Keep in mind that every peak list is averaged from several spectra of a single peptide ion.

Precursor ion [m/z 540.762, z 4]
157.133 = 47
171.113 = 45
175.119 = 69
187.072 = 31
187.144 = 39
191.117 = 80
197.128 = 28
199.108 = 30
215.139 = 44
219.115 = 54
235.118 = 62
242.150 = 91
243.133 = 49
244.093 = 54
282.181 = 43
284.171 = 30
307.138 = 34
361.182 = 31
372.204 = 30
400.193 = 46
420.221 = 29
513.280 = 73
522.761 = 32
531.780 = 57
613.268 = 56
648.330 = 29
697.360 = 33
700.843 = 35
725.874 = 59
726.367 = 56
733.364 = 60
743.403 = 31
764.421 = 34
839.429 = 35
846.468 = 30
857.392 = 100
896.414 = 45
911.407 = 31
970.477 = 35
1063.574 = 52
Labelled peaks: y2 +HK (284.171); y6 (697.360); y7 +C(+57.02) (857.392); y8 +I (970.477); b3 +QRD (400.193); b4 +L (513.280); b6 +YG (733.364); a3 (372.204)
Best hit: QRDLYGAGGSNAIC(+57.02)ADVQHK
Confidence in the match: 0.90
Share of listed intensity explained: 22%; Backbone bonds with an ion: 7 of 19; Source protein: HTH-type transcriptional regulator RpiR (rpiR, P0ACS7); Position in protein: 143-162; Stretches of unproven order: Q1-D3, Y5-G6, A7-A12, A15-Q18, H19-K20

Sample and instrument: Source organism: Escherichia coli. The method of fragmentation was HCD.